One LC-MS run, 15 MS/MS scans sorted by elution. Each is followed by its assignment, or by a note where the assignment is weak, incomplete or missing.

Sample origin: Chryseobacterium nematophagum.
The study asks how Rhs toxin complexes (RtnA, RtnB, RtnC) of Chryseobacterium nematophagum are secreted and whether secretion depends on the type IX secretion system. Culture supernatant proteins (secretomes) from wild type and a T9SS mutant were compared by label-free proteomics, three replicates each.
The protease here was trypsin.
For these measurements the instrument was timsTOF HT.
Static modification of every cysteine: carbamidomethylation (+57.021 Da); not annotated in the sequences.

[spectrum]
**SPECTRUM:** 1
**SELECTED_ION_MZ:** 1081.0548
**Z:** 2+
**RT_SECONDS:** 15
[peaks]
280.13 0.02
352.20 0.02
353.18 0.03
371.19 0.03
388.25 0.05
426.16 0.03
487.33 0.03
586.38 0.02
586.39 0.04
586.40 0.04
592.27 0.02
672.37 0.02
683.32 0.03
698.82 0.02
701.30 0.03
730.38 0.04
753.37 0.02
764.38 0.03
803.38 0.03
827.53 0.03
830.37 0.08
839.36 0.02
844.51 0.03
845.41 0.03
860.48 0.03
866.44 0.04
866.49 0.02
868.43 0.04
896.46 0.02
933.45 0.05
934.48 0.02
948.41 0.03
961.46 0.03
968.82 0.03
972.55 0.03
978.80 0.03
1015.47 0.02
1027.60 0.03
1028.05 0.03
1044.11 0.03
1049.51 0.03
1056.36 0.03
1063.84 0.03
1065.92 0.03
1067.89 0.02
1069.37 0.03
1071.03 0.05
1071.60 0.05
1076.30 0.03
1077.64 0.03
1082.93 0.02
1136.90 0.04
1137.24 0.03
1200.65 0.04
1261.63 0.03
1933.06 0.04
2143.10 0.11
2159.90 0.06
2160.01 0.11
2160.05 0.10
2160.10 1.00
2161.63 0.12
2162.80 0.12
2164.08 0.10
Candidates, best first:
1. EQLSEGGFIEEDQIVVQLK [fairly confident]
What each peak is:
- 388.25: y3 +QLK
- 586.39: y5 +VV
- 827.53: y7 +QI
- 1071.60: y9 +ED
- 1200.65: y10 +E
- 371.19: b3 +EQL
- 701.30: b7
- 961.46: b9 +FI
- 353.18: b3-H2O
- 830.37: b8-H2O

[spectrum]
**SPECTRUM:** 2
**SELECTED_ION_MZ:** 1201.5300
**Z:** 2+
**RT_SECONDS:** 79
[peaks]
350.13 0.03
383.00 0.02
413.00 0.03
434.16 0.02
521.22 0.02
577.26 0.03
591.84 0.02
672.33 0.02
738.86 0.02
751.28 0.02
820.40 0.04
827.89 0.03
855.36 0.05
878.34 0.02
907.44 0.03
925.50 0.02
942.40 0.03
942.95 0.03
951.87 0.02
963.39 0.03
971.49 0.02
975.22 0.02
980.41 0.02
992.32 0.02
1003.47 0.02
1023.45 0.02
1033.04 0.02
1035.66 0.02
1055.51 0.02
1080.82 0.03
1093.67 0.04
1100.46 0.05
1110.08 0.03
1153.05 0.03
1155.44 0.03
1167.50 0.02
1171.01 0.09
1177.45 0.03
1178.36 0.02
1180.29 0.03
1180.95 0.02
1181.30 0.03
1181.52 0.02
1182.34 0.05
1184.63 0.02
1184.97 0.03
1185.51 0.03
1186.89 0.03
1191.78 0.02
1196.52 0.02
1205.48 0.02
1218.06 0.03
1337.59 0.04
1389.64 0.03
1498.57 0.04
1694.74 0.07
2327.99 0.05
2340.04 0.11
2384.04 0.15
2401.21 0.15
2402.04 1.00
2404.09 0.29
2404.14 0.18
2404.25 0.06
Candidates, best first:
1. QVADYMFSQDYFSQWMDIK [fairly confident]
What each peak is:
- 820.40: y6
- 907.44: y7 +S
- 1694.74: y13
- 577.26: b5
- 855.36: b7 +MF
- 942.40: b8 +S
- 1185.51: b10 +QD
- 2402.04: precursor

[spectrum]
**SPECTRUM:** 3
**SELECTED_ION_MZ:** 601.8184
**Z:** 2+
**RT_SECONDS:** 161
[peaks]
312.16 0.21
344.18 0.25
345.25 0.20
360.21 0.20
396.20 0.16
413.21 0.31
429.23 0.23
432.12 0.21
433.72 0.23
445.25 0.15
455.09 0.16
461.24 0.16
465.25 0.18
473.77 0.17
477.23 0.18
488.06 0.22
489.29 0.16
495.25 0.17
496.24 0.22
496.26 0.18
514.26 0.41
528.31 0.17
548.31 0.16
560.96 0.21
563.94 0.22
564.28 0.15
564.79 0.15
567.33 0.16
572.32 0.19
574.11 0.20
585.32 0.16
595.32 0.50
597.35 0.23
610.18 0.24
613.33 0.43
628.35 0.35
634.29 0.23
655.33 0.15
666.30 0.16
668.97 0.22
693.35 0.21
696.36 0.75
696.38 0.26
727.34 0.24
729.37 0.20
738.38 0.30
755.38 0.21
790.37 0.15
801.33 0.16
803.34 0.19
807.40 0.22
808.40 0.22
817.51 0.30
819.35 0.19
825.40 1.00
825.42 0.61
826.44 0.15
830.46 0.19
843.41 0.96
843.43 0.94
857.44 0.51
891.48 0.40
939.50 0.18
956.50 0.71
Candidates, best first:
1. TVGAGQVTEILD [fairly confident]
What each peak is:
- 360.21: y3 +ILD
- 514.26: b6
- 613.33: b7 +V
- 843.43: b9 +TE
- 956.50: b10 +I
- 857.44: y8-NH3
- 496.24: b6-H2O
- 595.32: b7-H2O
- 696.36: b8-H2O
- 825.42: b9-H2O

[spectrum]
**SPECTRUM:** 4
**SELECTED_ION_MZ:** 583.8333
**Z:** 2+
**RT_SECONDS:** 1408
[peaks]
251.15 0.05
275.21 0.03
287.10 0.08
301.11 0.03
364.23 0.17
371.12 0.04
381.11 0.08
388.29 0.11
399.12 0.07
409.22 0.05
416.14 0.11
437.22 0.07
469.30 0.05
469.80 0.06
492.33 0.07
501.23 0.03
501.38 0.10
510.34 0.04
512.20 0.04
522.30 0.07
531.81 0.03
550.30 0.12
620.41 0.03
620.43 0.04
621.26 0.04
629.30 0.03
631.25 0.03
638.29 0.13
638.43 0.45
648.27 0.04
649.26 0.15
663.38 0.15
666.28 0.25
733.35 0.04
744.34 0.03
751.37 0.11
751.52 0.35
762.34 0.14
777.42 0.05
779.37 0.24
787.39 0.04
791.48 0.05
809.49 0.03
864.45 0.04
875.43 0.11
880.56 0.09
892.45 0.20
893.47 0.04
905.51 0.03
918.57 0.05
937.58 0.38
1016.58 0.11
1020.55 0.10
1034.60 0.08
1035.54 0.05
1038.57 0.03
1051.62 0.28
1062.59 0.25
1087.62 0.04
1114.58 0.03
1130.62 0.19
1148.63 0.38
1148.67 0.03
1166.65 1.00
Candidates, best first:
1. DNGEIHLLKK [confident]
What each peak is:
- 275.21: y2 +KK
- 388.29: y3 +L
- 501.38: y4 +L
- 638.43: y5 +H
- 751.52: y6 +I
- 880.56: y7 +E
- 937.58: y8 +G
- 469.30: y8++
- 1051.62: y9 +N
- 287.10: b3 +DNG
- 416.14: b4 +E
- 666.28: b6 +IH
- 779.37: b7 +L
- 892.45: b8 +L
- 1020.55: b9 +K
- 1034.60: y9-NH3
- 399.12: b4-NH3
- 512.20: b5-NH3
- 648.27: b6-H2O
- 649.26: b6-NH3
- 762.34: b7-NH3
- 875.43: b8-NH3
- 638.29: a6
- 751.37: a7
- 864.45: a8
- 1166.65: precursor
- 251.15: int. IH
- 301.11: int. NGE
- 364.23: int. IHL
- 437.22: int. GEIH
- 492.33: int. HLLK

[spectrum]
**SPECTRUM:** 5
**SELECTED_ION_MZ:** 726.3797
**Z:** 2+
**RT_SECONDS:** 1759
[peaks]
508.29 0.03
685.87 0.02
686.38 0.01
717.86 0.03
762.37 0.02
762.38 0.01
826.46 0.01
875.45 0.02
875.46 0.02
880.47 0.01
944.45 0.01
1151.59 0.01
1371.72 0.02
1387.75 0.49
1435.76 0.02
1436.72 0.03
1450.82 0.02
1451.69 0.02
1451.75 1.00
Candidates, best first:
1. RLNVAQM(+15.99)DVFSR [tentative]
What each peak is:
- 508.29: y4
- 944.45: b8
- 880.47: b8-CH4SO
- 717.86: precursor-NH3++
- 1451.75: precursor

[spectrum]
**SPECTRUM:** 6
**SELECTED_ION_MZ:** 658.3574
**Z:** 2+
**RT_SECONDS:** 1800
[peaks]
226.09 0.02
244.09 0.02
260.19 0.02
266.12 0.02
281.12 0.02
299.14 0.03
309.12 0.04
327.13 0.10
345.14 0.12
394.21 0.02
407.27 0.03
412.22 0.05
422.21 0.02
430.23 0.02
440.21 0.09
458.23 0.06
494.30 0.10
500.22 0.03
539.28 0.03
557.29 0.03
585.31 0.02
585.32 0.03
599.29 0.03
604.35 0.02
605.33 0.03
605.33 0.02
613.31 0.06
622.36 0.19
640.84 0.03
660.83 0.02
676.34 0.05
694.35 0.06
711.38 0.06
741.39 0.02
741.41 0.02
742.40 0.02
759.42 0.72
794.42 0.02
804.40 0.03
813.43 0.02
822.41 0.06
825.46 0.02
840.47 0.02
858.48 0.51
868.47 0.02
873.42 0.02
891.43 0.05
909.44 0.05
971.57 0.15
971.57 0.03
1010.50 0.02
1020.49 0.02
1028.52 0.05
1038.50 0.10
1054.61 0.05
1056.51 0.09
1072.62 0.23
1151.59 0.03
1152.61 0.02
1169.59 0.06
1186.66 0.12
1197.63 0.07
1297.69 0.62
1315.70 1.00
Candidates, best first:
1. ENTLVHQSFIK [confident]
What each peak is:
- 260.19: y2 +IK
- 407.27: y3 +F
- 494.30: y4 +S
- 622.36: y5 +Q
- 759.42: y6 +H
- 858.48: y7 +V
- 971.57: y8 +L
- 1072.62: y9 +T
- 1186.66: y10 +N
- 244.09: b2 +EN
- 345.14: b3 +T
- 458.23: b4 +L
- 557.29: b5 +V
- 694.35: b6 +H
- 822.41: b7 +Q
- 909.44: b8 +S
- 1056.51: b9 +F
- 1169.59: b10 +I
- 604.35: y5-H2O
- 605.33: y5-NH3
- 741.41: y6-H2O
- 840.47: y7-H2O
- 1054.61: y9-H2O
- 585.32: y10-NH3++
- 226.09: b2-H2O
- 327.13: b3-H2O
- 440.21: b4-H2O
- 539.28: b5-H2O
- 676.34: b6-H2O
- 804.40: b7-H2O
- 891.43: b8-H2O
- 1038.50: b9-H2O
- 1151.59: b10-H2O
- 430.23: a4
- 794.42: a7
- 1028.52: a9
- 1315.70: precursor
- 500.22: int. HQSF

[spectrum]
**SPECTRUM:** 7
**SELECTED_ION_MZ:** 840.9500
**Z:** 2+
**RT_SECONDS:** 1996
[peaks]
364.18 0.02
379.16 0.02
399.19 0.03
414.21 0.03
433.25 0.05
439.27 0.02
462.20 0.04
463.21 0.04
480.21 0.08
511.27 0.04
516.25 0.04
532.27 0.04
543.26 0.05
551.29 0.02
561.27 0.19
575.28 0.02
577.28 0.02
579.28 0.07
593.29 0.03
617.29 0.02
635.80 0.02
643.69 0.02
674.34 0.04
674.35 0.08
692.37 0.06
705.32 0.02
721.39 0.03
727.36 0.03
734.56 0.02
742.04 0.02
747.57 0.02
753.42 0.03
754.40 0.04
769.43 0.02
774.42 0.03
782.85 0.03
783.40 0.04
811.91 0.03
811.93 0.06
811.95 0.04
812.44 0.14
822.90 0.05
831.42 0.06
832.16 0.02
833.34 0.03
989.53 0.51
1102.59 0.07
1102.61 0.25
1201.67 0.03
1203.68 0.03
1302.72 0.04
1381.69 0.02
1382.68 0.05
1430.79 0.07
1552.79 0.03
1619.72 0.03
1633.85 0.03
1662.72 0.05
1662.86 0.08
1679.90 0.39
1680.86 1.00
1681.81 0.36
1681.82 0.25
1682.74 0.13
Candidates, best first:
1. YSQTVLPSGTTITQGK [fairly confident]
What each peak is:
- 433.25: y4
- 989.53: y10
- 1102.61: y11 +L
- 1201.67: y12 +V
- 1302.72: y13 +T
- 1430.79: y14 +Q
- 379.16: b3 +YSQ
- 480.21: b4 +T
- 579.28: b5 +V
- 692.37: b6 +L
- 462.20: b4-H2O
- 561.27: b5-H2O
- 674.35: b6-H2O
- 551.29: a5

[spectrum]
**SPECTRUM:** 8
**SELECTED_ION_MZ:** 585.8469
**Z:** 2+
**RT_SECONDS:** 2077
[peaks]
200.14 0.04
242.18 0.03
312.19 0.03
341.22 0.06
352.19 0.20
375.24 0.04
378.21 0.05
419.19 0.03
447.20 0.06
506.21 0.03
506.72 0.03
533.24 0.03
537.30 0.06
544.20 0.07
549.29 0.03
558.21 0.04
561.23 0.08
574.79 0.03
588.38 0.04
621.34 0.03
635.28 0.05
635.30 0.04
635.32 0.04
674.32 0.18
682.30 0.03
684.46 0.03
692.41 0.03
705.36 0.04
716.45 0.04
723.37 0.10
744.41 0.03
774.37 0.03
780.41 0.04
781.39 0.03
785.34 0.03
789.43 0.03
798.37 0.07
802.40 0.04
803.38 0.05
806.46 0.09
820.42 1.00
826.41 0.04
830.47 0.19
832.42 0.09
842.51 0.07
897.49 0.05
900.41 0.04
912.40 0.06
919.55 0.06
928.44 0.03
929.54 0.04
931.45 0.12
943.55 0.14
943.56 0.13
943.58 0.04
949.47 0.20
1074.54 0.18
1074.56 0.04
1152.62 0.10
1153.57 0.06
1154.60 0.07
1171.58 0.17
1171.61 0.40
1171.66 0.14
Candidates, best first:
1. NIINQGGTILK [fairly confident]
What each peak is:
- 588.38: y6
- 830.47: y8 +NQ
- 943.56: y9 +I
- 341.22: b3 +NII
- 780.41: b8-H2O
- 781.39: b8-NH3

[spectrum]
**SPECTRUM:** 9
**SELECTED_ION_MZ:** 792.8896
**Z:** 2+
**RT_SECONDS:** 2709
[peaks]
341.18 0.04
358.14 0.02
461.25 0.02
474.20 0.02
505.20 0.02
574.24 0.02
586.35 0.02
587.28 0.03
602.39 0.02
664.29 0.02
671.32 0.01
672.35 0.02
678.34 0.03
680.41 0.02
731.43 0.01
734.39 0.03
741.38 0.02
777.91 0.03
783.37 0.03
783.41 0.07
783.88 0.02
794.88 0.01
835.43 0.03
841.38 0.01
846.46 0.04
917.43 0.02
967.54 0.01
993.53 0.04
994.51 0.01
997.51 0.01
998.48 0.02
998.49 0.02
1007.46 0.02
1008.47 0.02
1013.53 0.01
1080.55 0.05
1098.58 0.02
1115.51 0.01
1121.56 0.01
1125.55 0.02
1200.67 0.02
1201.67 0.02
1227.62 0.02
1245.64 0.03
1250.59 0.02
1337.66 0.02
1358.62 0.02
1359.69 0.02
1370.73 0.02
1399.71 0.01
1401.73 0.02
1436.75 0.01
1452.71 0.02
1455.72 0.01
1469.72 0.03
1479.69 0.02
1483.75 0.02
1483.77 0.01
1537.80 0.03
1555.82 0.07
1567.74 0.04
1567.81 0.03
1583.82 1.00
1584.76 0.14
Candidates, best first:
1. NDQFSFDESAALIK [fairly confident]
What each peak is:
- 602.39: y6
- 731.43: y7 +E
- 846.46: y8 +D
- 993.53: y9 +F
- 1080.55: y10 +S
- 1227.62: y11 +F
- 678.34: y12++ +Q
- 358.14: b3 +NDQ
- 505.20: b4 +F
- 1337.66: y12-H2O
- 783.88: precursor-H2O++
- 1584.76: precursor

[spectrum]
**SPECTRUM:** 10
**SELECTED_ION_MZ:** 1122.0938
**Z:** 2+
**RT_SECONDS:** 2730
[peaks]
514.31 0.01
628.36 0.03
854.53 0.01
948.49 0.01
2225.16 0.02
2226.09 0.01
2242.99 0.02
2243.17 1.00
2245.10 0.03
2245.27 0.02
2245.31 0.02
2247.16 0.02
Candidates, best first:
1. IYAQENDLDDVILLNPNKR [tentative]
What each peak is:
- 514.31: y4
- 628.36: y5 +N
- 854.53: y7 +LL
- 948.49: y16++
- 2243.17: precursor

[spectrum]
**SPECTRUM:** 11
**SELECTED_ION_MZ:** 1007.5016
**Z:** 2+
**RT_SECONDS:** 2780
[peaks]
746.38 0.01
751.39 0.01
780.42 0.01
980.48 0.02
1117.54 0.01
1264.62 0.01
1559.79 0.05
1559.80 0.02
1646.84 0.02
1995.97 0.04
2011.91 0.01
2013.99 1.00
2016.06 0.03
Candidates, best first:
1. YGFSPVVFHSFQTVGGER [fairly confident]
What each peak is:
- 746.38: y7
- 980.48: y9 +SF
- 1117.54: y10 +H
- 1264.62: y11 +F
- 1559.80: y14 +PVV
- 780.42: y14++
- 1646.84: y15 +S
- 2013.99: precursor

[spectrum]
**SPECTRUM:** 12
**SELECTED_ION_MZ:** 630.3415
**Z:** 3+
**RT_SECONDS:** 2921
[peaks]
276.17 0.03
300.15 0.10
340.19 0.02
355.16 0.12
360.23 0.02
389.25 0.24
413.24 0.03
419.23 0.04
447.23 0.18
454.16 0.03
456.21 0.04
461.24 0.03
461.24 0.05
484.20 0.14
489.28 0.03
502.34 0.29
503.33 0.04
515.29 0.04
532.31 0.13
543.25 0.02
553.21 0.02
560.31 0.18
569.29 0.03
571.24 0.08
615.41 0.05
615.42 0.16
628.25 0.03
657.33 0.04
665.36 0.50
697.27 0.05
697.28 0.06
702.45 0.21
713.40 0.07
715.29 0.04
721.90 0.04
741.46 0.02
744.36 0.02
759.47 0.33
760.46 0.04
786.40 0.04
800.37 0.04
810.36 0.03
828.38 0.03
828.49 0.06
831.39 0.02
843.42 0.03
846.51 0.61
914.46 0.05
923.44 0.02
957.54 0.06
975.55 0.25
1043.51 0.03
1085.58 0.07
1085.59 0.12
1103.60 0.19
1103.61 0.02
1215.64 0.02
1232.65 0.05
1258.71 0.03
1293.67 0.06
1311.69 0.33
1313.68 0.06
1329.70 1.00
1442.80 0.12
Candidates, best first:
1. AEVFLPEQESGSLILTR [confident]
What each peak is:
- 276.17: y2 +TR
- 389.25: y3 +L
- 502.34: y4 +I
- 615.42: y5 +L
- 702.45: y6 +S
- 759.47: y7 +G
- 846.51: y8 +S
- 975.55: y9 +E
- 1103.60: y10 +Q
- 1232.65: y11 +E
- 1329.70: y12 +P
- 665.36: y12++
- 1442.80: y13 +L
- 721.90: y13++
- 300.15: b3 +AEV
- 447.23: b4 +F
- 560.31: b5 +L
- 786.40: b7 +PE
- 914.46: b8 +Q
- 1043.51: b9 +E
- 741.46: y7-H2O
- 828.49: y8-H2O
- 957.54: y9-H2O
- 1085.59: y10-H2O
- 1311.69: y12-H2O
- 532.31: a5
- 340.19: int. LPE
- 355.16: int. PEQ
- 484.20: int. PEQE
- 571.24: int. PEQES
- 628.25: int. PEQESG

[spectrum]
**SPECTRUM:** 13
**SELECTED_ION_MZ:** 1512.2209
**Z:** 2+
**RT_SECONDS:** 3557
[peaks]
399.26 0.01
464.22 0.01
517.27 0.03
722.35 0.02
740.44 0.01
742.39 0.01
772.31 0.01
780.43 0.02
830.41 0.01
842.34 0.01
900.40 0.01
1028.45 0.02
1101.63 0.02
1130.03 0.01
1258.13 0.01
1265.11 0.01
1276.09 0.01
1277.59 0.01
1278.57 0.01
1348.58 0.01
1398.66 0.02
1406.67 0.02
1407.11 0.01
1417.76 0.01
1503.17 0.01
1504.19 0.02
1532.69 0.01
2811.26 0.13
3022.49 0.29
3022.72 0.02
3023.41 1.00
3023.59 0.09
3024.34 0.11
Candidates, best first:
1. LVPYGPLLFTPAM(+15.99)M(+15.99)GVNYGQACFEGMK [tentative]
What each peak is:
- 464.22: y4
- 842.34: y7 +ACF
- 1276.09: y23++
- 2811.26: y25 +PY
- 740.44: b7
- 1101.63: b10 +LFT
- 1348.58: y24-H2O++
- 3023.41: precursor

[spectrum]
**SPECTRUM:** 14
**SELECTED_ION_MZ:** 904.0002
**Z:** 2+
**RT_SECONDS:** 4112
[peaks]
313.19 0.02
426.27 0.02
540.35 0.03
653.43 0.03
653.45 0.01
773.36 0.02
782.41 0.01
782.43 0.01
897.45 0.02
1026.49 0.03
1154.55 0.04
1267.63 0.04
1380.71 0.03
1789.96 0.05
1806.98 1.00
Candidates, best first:
1. KVAQIIQEDFAELFR [fairly confident]
What each peak is:
- 782.41: y6
- 897.45: y7 +D
- 1026.49: y8 +E
- 1154.55: y9 +Q
- 1267.63: y10 +I
- 1380.71: y11 +I
- 540.35: b5
- 653.43: b6 +I
- 1806.98: precursor

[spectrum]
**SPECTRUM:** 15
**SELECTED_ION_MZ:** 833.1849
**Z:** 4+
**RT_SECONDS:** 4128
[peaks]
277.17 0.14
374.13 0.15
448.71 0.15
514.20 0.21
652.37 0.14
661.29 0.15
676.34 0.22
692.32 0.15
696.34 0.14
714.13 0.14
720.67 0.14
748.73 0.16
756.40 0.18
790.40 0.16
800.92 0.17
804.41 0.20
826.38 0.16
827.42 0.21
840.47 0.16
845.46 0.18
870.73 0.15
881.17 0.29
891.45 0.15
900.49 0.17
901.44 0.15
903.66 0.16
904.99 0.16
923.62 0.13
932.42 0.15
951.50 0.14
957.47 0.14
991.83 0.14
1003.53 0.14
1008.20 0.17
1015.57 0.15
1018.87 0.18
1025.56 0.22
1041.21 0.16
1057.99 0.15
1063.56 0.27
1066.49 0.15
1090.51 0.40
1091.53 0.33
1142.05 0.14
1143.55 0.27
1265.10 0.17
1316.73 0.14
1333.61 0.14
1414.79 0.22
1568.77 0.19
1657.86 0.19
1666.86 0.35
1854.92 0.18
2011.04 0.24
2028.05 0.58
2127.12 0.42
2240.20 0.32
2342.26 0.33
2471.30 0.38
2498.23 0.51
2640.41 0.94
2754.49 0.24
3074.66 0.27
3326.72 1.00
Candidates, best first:
1. EFGENLGLETLVDEVGNVIIKKPASAGMENR [tentative]
What each peak is:
- 932.42: y9
- 1414.79: y13
- 2028.05: y19
- 2127.12: y20 +V
- 2240.20: y21 +L
- 2640.41: y25
- 800.92: y30++++